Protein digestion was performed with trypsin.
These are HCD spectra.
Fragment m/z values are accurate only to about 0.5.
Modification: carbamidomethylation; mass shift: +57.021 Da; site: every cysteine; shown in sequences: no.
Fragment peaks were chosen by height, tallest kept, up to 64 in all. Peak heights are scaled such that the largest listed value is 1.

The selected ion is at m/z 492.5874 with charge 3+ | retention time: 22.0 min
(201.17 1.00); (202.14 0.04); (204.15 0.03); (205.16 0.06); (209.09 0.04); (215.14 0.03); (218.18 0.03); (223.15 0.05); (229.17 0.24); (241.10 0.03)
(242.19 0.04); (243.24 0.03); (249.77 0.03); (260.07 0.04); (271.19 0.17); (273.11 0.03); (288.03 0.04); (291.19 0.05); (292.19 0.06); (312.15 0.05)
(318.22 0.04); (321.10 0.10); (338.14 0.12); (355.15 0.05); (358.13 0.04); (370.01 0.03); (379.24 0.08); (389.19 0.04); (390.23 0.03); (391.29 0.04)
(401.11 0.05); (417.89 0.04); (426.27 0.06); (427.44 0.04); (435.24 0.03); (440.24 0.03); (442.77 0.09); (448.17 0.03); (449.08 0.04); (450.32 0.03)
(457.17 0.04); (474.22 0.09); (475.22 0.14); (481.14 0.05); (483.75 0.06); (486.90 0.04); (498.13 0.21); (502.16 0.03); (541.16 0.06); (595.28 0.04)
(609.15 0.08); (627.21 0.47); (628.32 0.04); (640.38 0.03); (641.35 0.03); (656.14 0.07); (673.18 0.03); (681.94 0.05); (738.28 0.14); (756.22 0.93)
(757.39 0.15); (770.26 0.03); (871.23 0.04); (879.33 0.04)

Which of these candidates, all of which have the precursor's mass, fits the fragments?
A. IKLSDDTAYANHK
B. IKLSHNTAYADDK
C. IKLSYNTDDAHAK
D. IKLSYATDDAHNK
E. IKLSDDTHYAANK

Option C. Ion types: b and y; matched: 4 for A, 6 for B, 12 for C, 8 for D and 5 for E.

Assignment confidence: 99%
Peak labels: {"y2": 218.18, "y4": 426.27, "y5": 541.16, "y5^2": 271.19, "y7^2": 379.24, "y8": 871.23, "b2": 242.19, "y2-NH3": 201.17, "y3-NH3 or b3-NH3": 338.14}